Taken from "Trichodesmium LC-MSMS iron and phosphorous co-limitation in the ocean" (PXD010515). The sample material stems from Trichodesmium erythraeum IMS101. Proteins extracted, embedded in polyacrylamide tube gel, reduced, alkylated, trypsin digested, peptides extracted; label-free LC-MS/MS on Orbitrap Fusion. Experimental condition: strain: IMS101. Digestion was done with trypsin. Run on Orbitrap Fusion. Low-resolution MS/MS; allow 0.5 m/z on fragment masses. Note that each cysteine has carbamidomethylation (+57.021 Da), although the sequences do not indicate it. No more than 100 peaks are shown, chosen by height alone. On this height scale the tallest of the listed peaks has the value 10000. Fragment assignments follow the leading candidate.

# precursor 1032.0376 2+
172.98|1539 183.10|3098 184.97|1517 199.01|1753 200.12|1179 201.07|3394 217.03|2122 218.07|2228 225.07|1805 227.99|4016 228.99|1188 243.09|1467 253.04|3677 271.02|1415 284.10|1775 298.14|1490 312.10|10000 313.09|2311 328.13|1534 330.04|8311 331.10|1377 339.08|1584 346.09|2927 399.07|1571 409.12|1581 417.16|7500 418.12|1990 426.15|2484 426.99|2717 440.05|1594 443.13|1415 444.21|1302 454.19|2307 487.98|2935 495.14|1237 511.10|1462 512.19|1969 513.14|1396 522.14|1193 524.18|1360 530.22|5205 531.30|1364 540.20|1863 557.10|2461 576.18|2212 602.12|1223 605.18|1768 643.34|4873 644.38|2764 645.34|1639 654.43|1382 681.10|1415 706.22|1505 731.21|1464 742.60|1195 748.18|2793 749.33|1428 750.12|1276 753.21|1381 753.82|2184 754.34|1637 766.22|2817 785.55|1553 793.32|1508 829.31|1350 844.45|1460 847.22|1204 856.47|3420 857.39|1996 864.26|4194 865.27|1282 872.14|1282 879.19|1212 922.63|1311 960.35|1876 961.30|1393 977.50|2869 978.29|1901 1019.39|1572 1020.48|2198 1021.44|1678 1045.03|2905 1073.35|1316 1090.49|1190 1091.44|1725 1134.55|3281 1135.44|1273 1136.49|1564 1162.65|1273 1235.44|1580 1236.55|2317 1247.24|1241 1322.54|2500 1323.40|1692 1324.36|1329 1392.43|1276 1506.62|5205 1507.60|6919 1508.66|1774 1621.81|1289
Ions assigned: 218.07 (y2+ +AK), 346.09 (y3+ +Q), 417.16 (y4+ +A), 530.22 (y5+ +L), 643.34 (y6+ +L), 856.47 (y8+ +NV), 1019.39 (y9+ +Y), 1134.55 (y10+ +D), 1235.44 (y11+ +T), 1322.54 (y12+ +S), 1506.62 (y14+ +PS), 753.82 (y14++), 201.07 (b2+ +LS), 330.04 (b3+ +E), 443.13 (b4+ +L), 557.10 (b5+ +N), 328.13 (y3-H2O+), 512.19 (y5-H2O+), 183.10 (b2-H2O+), 312.10 (b3-H2O+), 540.20 (b5-NH3+), 172.98 (a2+), 418.12 (y4+ isotope), 531.30 (y5+ isotope), 857.39 (y8+ isotope), 1135.44 (y10+ isotope), 1323.40 (y12+ isotope)
Possible identities:
1. LSELNPSSTDYNVLLAQAK [99%]
PTMs: none | Molecular formula: C90H147N23O32 | Mass error: +1.2 ppm | Bond coverage: 14 of 18 | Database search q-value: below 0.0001 | Source protein: Tetratricopeptide TPR_2 (Tery_2395, Q112G1) | Residues: 116-134 | Measured neutral mass: 2062.061 Da | Residues whose order the peaks leave open: L1-S2, P6-S7, N12-V13, A18-K19